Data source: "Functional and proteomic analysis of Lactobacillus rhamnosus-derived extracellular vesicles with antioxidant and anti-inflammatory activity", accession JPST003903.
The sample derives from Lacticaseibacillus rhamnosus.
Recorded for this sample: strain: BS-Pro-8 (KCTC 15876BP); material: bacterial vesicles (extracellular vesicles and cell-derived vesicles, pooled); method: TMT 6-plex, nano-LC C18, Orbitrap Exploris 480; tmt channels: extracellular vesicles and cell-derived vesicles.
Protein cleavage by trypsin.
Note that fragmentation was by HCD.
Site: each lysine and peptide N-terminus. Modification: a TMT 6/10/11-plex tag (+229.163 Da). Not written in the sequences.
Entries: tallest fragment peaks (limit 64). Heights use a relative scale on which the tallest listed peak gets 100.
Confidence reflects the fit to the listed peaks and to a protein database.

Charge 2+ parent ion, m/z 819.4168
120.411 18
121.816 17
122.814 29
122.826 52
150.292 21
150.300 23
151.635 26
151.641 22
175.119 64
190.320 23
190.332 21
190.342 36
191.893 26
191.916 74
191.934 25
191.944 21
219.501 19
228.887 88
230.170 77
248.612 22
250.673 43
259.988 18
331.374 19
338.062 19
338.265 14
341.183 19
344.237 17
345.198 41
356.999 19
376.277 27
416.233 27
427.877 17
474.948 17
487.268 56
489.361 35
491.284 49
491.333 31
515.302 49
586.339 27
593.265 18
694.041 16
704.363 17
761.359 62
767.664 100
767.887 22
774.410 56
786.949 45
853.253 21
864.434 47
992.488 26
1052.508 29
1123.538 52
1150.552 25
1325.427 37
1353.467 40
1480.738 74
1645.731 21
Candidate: DAVAYDQLGSVDR
Match confidence: 90%
Alternative assignments: none
Chemical formula: C67[13C]4H113N18[15N]O25; Calculated mass: 1636.8260 Da; Precursor error: -4.2 ppm; Cleavages seen: 7 of 12; Protein match: Isoleucine--tRNA ligase (ileS, A0AAP8J2S6); Location: 665-677; Precursor neutral mass: 1636.819 Da
Fragment annotation:
175.119,y1
230.170,whole tag
345.198,b1
416.233,b2
515.302,b3
586.339,b4
774.410,y7
864.434,b6
992.488,b7
1052.508,y9
1123.538,y10